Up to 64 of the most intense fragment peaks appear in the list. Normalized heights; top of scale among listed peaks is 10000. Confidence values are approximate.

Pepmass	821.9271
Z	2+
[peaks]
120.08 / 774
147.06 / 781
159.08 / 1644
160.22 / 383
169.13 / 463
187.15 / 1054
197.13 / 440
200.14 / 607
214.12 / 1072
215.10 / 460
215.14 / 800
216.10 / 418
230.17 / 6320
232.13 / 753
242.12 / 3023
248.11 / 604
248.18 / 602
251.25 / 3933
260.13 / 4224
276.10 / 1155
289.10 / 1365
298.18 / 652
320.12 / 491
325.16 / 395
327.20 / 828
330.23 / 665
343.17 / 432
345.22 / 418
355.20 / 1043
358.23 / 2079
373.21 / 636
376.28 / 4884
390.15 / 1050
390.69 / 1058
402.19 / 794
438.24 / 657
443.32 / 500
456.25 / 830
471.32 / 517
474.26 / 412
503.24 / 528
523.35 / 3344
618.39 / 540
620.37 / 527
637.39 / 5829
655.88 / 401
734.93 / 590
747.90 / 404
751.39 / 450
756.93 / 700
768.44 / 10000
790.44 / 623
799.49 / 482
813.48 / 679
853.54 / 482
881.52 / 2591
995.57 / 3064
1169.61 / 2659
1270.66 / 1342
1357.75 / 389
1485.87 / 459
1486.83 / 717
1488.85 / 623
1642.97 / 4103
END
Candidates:
- TGTLTC[+71.0371]NIMNFK[+229.1629] [high, 99%]
Formula: C68[13C]4H120N17[15N]O21S2
Precursor error: -1.5 ppm
Explained intensity: 68%
Bonds covered: 10 of 11
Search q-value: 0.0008
Protein's organism: Mus musculus
Observed mass: 1641.840 Da
Residues whose order the peaks leave open: T1-G2
Peak assignments: Imm-F (120.08), b2 (159.08), int TL-CO (187.15), int TL-H2O (197.13), int TL (215.14), whole tag (230.17), a3 (232.13), b3-H2O (242.12), int TC[+71.0371]-CO (248.11), b3 (260.13), int TC[+71.0371] (276.10), int C[+71.0371]N (289.10), a4 (345.22), b4-H2O (355.20), b4 (373.21), y1 (376.28), int TC[+71.0371]N (390.15), int C[+71.0371]NI (402.19), b5-H2O (456.25), b5 (474.26), y2 (523.35), y3-NH3 (620.37), y3 (637.39), y4 (768.44), y5 (881.52), y6 (995.57), y7 (1169.61), y8 (1270.66)

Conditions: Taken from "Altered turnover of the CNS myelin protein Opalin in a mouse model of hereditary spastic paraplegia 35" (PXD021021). The specimen is from Mus musculus. Recorded for this sample: material: brain myelin; mixed conditions: wild type and FA2H knockout at 6, 13 and 17 months. Enzymatic digestion was performed using trypsin. Instrument used: LTQ Orbitrap Velos. Where isotope peaks gave a fragment's charge, it was converted to its singly charged m/z.